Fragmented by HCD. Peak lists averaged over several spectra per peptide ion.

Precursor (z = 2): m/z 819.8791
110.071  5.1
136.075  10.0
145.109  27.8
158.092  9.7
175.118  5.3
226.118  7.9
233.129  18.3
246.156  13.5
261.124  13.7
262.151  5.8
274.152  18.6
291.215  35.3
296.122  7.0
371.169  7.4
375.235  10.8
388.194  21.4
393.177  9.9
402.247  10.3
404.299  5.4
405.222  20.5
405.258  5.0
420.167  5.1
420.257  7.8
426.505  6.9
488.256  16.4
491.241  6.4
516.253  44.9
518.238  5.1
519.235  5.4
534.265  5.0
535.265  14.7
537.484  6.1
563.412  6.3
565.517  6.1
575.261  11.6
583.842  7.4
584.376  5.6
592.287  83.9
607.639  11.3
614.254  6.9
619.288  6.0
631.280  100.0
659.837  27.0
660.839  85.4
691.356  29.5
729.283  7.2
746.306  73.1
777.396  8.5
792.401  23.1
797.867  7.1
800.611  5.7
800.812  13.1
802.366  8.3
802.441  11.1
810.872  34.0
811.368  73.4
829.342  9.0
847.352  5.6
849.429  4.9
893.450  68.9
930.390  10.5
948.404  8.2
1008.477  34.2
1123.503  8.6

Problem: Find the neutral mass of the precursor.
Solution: First m/z − 1.00728, then × 2: 1637.744 Da.

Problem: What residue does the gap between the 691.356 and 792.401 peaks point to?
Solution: The separation is 101.045, consistent with threonine (T) at residue mass 101.048.

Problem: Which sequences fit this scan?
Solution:
1. (itraq4)-ENQDDTTVGC(cam)ISR (confidence 99%)

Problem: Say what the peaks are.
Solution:
* 175.12 = y1
* 262.15 = y2
* 375.24 = y3
* 535.27 = y4
* 592.29 = y5
* 691.36 = y6
* 792.40 = y7
* 893.45 = y8
* 1008.48 = y9
* 1123.50 = y10
* 274.15 = b1
* 388.19 = b2
* 516.25 = b3
* 631.28 = b4
* 746.31 = b5
* 847.35 = b6
* 948.40 = b7
* 158.09 = y1-NH3
* 518.24 = y4-NH3
* 575.26 = y5-NH3
* 371.17 = b2-NH3
* 614.25 = b4-NH3
* 729.28 = b5-NH3
* 829.34 = b6-H2O
* 930.39 = b7-H2O
* 246.16 = a1
* 488.26 = a3
* 810.87 = prec-H2O^2
* 811.37 = prec-NH3^2
* 145.11 = intact tag

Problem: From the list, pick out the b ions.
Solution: b1, b2, b3, b4, b5, b6 and b7.

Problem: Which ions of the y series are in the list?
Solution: y1, y2, y3, y4, y5, y6, y7, y8, y9 and y10.

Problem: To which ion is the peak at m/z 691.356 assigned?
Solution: m/z 691.356, ion y6, the last 6 residues (VGCISR), charge 1+.